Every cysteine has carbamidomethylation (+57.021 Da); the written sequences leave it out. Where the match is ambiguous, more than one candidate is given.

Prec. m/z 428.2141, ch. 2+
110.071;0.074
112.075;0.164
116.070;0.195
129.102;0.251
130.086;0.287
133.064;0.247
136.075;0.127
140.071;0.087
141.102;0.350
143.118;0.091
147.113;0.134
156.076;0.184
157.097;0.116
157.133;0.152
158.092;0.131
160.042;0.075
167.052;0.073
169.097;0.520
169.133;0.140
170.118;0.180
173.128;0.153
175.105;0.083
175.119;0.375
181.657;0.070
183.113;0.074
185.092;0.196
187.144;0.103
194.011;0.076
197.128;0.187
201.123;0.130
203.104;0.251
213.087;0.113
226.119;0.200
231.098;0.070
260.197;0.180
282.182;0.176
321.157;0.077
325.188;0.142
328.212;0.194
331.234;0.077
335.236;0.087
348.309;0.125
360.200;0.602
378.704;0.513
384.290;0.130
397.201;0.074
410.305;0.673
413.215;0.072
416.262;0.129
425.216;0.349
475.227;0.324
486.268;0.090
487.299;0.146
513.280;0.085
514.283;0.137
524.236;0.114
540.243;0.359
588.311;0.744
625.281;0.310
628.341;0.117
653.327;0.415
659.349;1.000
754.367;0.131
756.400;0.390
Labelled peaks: 136.075 [imm(Y)] | 158.092 [y1-17] | 175.119 [y1] | 185.092 [b2-18] | 203.104 [b2] | 321.157 [y2-17] | 425.216 [y3] | 540.243 [y4] | 653.327 [y5] | 754.367 [y6]
Putative peptide: TTLDSYR (99%)
PTMs: none | Formula: C36H58N10O14 | Error: +0.3 ppm | Explained intensity: 18% | Backbone bonds with an ion: 5 of 6 | From protein: Probable peptidase (Rv0457c, O07178) | Observed mass: 854.414 Da | Order taken from the database: S5-Y6
Apparently also in the isolation window: VPALDGQR (2+), giving 197.128 [b2] | 360.200 [y3] | 475.227 [y4] | 588.311 [y5] | 659.349 [y6] | 756.400 [y7]

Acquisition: The sample under study is from Mycobacterium tuberculosis H37Rv. Cultures induced with anhydrotetracycline 36 h, labelled with azidohomoalanine 12 h; newly synthesized proteins captured on alkyne click-chemistry resin, on-column trypsin digestion; label-free LC-MS/MS on Orbitrap Eclipse. Digested with trypsin. These spectra were measured on Orbitrap Eclipse.